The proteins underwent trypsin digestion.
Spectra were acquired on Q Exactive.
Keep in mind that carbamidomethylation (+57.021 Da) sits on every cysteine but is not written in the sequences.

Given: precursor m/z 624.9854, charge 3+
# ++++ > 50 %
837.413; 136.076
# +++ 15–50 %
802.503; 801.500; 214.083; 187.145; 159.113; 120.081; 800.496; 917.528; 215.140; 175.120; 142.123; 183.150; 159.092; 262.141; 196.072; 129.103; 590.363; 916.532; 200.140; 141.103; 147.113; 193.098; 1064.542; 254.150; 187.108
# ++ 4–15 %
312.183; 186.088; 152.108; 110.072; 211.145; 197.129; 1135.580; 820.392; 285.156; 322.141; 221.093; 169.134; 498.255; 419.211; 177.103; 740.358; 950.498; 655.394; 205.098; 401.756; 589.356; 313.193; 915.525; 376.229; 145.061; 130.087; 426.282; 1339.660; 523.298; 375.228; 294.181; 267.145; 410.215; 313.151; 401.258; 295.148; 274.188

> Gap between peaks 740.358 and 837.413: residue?
Taking the difference yields 97.055, in agreement with proline (P), residue mass 97.053.

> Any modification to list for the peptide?
None to report.

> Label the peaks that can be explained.
175.120: y1
312.183: y2
498.255: y3
740.358: y5
837.413: y6
419.211: y6^2
950.498: y7
1064.542: y8
1135.580: y9
1339.660: y11
215.140: b2
820.392: y6-17
197.129: b2-18
254.150: b3-18
187.145: a2
322.141: internal-TGY
110.072: Imm-H
120.081: Imm-F
136.076: Imm-Y
159.092: Imm-W

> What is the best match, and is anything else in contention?
LTGYVGFANLPNQWHR (confidence 0.99)

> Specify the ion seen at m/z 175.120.
That's y1 at m/z 175.120, in other words the last residue (R), charge 1+.

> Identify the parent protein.
Cell division control protein 3 (NCU08297, V5IMG4), residues 61 to 76.

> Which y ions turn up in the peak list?
y1, y2, y3, y5, y6, y7, y8, y9 and y11.